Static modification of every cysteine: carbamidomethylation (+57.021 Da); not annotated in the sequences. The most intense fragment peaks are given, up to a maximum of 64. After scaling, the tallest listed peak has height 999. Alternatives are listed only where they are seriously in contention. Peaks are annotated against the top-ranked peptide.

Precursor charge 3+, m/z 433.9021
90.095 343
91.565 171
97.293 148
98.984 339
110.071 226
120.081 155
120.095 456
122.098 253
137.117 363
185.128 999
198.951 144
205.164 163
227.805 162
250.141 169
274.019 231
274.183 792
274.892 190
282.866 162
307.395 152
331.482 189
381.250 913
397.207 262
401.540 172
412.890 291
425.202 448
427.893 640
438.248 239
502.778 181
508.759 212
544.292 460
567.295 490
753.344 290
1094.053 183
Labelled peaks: 185.13 y1+, 381.25 y3+, 274.18 y4++, 438.25 y7++, 502.78 y8++, 567.30 y9++, 425.20 b3+, 753.34 b6+, 508.76 b8++, 397.21 a3+, 427.89 precursor-H2O+++
Proposed sequence: R[Label:13C(6)15N(4)]EEVNDR[Label:13C(6)15N(4)]PVR[Label:13C(6)15N(4)]
Est. probability: 99%
Formula: C33[13C]18H88N8[15N]12O18 | Theoretical neutral mass: 1298.6834 Da | Precursor mass error: +0.9 ppm | Matched intensity: 52% | Backbone bonds with an ion: 7 of 9 | Taxon: Homo sapiens | Measured neutral mass: 1298.684 Da | Residues whose order the peaks leave open: V4-D6

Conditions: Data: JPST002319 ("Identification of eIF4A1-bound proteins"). Taxonomy: Homo sapiens. SILAC labelling (light naive, heavy SBP-eIF4A1); streptavidin pulldown from lysates; pulldowns pooled; LC-MS/MS on Q Exactive. Proteins were proteolysed with trypsin. Instrument: Q Exactive.